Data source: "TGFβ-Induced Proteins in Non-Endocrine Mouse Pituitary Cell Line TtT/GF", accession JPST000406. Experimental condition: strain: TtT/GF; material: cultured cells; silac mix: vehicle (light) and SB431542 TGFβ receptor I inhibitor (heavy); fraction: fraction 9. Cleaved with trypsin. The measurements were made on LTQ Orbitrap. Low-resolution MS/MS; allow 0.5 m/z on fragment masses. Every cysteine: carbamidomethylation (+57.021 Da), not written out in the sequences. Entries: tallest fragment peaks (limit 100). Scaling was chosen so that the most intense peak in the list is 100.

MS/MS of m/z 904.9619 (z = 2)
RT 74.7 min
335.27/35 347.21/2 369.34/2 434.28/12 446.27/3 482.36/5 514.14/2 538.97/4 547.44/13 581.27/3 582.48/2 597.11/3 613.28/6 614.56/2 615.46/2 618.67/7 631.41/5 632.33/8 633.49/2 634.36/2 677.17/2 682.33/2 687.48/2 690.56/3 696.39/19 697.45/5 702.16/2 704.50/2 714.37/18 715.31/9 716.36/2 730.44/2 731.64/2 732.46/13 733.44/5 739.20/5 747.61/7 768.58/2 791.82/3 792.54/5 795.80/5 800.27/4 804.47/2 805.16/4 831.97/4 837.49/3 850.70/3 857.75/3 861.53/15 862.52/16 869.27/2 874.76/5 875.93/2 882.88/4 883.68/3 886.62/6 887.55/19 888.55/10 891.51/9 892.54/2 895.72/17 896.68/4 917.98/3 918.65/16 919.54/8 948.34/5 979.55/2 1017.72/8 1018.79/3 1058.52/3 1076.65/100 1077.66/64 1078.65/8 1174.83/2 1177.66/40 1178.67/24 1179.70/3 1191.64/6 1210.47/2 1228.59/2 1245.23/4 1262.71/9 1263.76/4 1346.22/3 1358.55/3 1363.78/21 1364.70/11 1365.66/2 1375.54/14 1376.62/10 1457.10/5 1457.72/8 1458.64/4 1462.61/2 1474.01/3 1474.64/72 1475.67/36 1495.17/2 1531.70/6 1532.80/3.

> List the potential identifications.
AFQVWCVGNEALVGPR(+6), almost certain, 99%

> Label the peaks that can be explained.
335.27	y3
347.21	b3
434.28	y4
446.27	b4
547.44	y5
615.46	b5-NH3
632.33	b5
633.49	b5 13C
730.44	y7-NH3
747.61	y7
792.54	b6
861.53	y8
891.51	b7
892.54	b7 13C
918.65	y9
919.54	y9 13C
1017.72	y10
1018.79	y10 13C
1177.66	y11
1178.67	y11 13C
1191.64	b10
1262.71	b11
1263.76	b11 13C
1363.78	y12
1364.70	y12 13C
1457.72	b13-NH3
1458.64	b13-NH3 13C
1474.64	b13
1475.67	b13 13C
1531.70	b14
1532.80	b14 13C

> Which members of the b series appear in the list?
b3, b4, b5, b6, b7, b10, b11, b13 and b14.

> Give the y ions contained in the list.
y3, y4, y5, y7, y8, y9, y10, y11 and y12.

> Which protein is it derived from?
Very-long-chain 3-oxoacyl-CoA reductase (Hsd17b12, O70503), residues 33 to 48 (shared; other genes: 1).

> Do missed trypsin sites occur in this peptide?
Missed cleavages: none.